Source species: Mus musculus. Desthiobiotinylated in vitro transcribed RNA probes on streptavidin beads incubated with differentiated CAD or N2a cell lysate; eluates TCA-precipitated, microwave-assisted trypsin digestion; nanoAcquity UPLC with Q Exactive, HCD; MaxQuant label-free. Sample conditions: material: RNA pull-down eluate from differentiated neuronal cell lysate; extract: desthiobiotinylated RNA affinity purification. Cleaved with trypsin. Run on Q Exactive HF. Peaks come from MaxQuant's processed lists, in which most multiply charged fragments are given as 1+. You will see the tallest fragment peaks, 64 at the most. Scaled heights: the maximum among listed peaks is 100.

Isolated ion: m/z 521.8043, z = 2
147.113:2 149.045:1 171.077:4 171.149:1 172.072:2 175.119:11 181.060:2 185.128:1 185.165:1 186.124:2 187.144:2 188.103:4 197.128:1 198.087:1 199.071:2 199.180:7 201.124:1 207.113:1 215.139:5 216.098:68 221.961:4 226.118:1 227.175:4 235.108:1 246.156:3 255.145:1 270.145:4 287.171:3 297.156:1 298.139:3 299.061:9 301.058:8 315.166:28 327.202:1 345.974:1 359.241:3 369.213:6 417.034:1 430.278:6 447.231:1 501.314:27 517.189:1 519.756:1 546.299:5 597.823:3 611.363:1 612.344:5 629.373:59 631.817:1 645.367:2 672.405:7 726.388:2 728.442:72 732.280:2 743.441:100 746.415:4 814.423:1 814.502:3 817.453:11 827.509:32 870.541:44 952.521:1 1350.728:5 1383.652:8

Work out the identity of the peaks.
y1	175.119
y2	246.156
y3	359.241
y4	430.278
y5	501.314
y6	629.373
y7	728.442
y8	827.509
b2	216.098
b3	315.166
y6-NH3	612.344
b2-H2O	198.087
b2-NH3	199.071
b3-H2O	297.156
b3-NH3	298.139
a2	188.103
a3	287.171
internal-AI	185.128
internal-VVQ	327.202

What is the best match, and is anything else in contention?
- TNVVQAAIAR | secure, 99%

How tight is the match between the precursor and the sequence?
Calculation gives m/z 521.8038, hence an error of +0.9 ppm.

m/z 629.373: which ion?
At m/z 629.373 the ion is y6, which denotes the last 6 residues (QAAIAR), charge 1+.